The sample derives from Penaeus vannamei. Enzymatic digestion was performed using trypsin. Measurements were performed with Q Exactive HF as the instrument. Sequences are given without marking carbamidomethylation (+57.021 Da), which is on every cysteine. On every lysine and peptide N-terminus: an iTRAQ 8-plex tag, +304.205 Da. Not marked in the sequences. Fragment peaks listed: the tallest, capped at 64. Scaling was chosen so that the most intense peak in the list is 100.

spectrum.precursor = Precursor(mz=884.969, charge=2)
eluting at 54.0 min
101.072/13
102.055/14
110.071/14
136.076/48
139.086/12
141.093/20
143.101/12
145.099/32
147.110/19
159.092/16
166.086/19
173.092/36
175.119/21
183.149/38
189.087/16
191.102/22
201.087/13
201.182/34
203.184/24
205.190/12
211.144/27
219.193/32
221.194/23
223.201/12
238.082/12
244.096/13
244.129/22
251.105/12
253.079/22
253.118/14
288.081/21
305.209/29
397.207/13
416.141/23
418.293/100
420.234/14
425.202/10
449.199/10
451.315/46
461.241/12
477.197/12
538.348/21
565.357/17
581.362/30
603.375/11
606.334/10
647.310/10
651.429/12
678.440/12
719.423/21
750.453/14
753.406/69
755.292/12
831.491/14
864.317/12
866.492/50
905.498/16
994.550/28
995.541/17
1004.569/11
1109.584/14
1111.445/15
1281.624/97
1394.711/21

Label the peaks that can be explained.
191.102 is y2 +TA, 418.293 is b1 +I, 581.362 is b2 +Y, 753.406 is b4 +GD, 866.492 is b5 +I, 994.550 is b6 +Q, 1109.584 is b7 +D, 1281.624 is b9 +GD, 1394.711 is b10 +L, 173.092 is y2-H2O, 244.129 is y3-H2O, 288.081 is DGD internal, 416.141 is QDGD internal, 449.199 is YGDI internal, 101.072 is imm Q, 136.076 is imm Y

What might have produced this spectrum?
1. IYGDIQDGDLLATA (0.99)

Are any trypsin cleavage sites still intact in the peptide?
Zero.